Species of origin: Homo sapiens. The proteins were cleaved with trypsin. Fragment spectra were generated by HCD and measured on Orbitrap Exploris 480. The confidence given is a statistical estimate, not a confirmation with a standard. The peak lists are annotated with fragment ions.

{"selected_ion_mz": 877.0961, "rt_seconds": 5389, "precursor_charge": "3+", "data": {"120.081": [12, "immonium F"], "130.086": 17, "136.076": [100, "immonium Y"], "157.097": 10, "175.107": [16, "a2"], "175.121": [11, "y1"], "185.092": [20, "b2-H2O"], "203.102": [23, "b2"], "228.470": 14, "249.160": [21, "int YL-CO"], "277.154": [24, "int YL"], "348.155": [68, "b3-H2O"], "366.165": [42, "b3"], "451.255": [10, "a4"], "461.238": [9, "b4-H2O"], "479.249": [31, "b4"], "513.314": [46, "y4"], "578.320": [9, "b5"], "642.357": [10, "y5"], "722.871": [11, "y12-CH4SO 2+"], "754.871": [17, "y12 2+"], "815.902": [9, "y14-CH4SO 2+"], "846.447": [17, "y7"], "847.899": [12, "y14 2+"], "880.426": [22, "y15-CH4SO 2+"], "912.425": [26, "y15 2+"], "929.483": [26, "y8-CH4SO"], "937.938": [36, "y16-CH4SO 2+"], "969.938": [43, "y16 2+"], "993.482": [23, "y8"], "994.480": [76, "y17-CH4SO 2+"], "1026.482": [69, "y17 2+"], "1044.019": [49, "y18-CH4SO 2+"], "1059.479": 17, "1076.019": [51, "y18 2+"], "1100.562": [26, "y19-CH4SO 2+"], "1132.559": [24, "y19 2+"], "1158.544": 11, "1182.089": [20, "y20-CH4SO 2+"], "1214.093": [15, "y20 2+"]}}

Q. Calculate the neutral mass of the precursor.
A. In daltons, 2628.266, from (m/z − 1.00728) × 3.

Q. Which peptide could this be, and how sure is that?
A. TTYLVLDEADRMLDM[Oxidation]GFEPQIR [98%]

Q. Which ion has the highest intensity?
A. That's immonium Y at m/z 136.076, in other words the immonium ion of tyrosine.

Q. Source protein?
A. Probable ATP-dependent RNA helicase DDX5 (DDX5, P17844), residues 242 to 263.

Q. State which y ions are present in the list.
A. y1, y4, y5, y7, y8, y12, y14, y15, y16, y17, y18, y19 and y20.